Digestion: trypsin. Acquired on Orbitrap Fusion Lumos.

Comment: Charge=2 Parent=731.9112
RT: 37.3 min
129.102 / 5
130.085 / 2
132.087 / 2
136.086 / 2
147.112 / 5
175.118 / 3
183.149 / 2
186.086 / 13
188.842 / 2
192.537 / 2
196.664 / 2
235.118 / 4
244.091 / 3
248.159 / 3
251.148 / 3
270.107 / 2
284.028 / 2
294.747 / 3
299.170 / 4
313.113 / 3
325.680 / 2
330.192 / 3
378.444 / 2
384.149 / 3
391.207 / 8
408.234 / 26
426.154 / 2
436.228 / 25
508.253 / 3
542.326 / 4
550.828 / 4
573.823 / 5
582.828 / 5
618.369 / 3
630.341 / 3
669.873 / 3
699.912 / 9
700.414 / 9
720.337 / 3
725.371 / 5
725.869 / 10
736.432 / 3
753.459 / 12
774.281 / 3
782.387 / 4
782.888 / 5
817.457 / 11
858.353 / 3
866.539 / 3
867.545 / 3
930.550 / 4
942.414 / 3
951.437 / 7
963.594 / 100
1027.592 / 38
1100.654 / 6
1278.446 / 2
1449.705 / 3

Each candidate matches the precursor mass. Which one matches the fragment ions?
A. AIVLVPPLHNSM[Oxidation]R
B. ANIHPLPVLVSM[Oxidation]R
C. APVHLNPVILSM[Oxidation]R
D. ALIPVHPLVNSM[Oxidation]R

ANIHPLPVLVSM[Oxidation]R, candidate B.

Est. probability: 99%
Fragment annotation:
175.12	y1
508.25	y4
817.46	y7
1027.59	y9
582.83	y10++
186.09	b2
299.17	b3
436.23	b4
753.46	y7-CH4SO
866.54	y8-CH4SO
963.59	y9-CH4SO
1100.65	y10-CH4SO
550.83	y10-CH4SO++
573.82	y10-H2O++
408.23	a4
699.91	precursor-CH4SO++
700.41	precursor-CH4SO++ iso1